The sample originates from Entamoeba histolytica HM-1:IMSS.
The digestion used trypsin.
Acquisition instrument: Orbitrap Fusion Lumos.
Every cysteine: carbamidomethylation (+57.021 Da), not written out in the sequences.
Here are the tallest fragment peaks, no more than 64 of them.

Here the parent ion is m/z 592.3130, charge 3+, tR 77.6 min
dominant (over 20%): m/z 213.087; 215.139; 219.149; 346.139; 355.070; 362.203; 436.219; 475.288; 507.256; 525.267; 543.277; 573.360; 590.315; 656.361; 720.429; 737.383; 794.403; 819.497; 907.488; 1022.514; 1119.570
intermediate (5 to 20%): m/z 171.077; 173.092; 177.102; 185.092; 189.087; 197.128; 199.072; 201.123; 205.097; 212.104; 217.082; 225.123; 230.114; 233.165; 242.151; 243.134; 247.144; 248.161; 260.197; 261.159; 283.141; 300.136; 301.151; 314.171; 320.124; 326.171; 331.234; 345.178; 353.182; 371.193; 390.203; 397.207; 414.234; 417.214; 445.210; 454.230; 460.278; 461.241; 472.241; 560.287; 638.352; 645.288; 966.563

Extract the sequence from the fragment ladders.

In neutral form, the 3+ precursor at m/z 592.3130 has a mass of 1773.917 Da.

In the y series, reading runs from the C-terminus and begins at water plus a proton (19.018):
y2 248.161: +229.143 = a gap that could be K + T
y3 362.203: +114.042 = N
y4 475.288: +113.085 = L/I
y5 590.315: +115.027 = D
y6 737.383: +147.068 = F
y7 794.403: +57.020 = G
y8 907.488: +113.085 = L/I
y9 1022.514: +115.026 = D
y10 1119.570: +97.056 = P
End of the y ladder to MH+: 655.35 = residues not identified by this step

b series, N-terminal end first, starting from the mass of a proton (1.007):
b2 243.134: +242.127 = a gap that could be E + L/I, or K + N
b3 371.193: +128.059 = Q
b4 472.241: +101.048 = T
b5 543.277: +71.036 = A
b6 656.361: +113.084 = L/I

What the steps support is {242.127}QTALPDLGFDLN{229.143}; they leave the rest open. I and L are not distinguished.

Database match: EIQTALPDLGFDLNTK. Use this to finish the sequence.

242.127 = EI (calculated 242.127)
229.143 = TK (calculated 229.143)
Whole peptide: calculated 1773.915 Da, measured 1773.917.

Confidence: confident
Explained peaks:
248.161,y2
362.203,y3
475.288,y4
590.315,y5
737.383,y6
794.403,y7
907.488,y8
1022.514,y9
1119.570,y10
560.287,y10^2
243.134,b2
371.193,b3
472.241,b4
543.277,b5
656.361,b6
345.178,y3-NH3
173.092,y3-NH3^2
225.123,b2-H2O
353.182,b3-H2O
454.230,b4-H2O
525.267,b5-H2O
638.352,b6-H2O
215.139,a2
177.102,internal GF-CO
185.092,internal PD-CO
205.097,internal GF
212.104,internal QT-H2O
213.087,internal PD
230.114,internal QT
242.151,internal IQ
283.141,internal QTA-H2O
301.151,internal QTA
320.124,internal GFD
326.171,internal LPD
397.207,internal ALPD
414.234,internal IQTA
645.288,internal PDLGFD
Probably co-isolated: ESFVFLEAIK (2+, m/z 591.82): b2 217.082, y2 260.197, y3 331.234, y4 460.278, y5 573.360, y6 720.429, y7 819.497, y8 966.563